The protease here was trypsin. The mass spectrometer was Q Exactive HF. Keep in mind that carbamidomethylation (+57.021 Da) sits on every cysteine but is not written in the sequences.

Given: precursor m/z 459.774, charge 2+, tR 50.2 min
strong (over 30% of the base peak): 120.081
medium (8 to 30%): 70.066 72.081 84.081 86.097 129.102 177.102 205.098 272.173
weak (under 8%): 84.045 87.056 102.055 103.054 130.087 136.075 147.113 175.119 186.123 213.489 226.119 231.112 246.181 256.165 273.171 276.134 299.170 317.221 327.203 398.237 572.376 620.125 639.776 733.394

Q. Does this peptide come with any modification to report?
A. No, none.

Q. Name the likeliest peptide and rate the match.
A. FGAAGVVAVK (99%)

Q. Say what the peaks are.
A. 120.081 = F immonium | 205.098 = b2 | 129.102 = y1-H2O | 72.081 = V immonium | 84.081 = K-NH3 immonium | 177.102 = a2 | 147.113 = y1 | 276.134 = b3 | 327.203 = internal AGVV | 317.221 = y3 | 246.181 = y2 | 256.165 = internal GVV | 130.087 = y1-NH3 | 572.376 = y6 | 299.170 = internal AAGV

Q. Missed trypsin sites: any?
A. None were missed.

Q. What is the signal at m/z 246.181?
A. The identity of the m/z 246.181 peak is y2: the last 2 residues (VK), charge 1+.

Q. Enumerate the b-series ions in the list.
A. b2 and b3.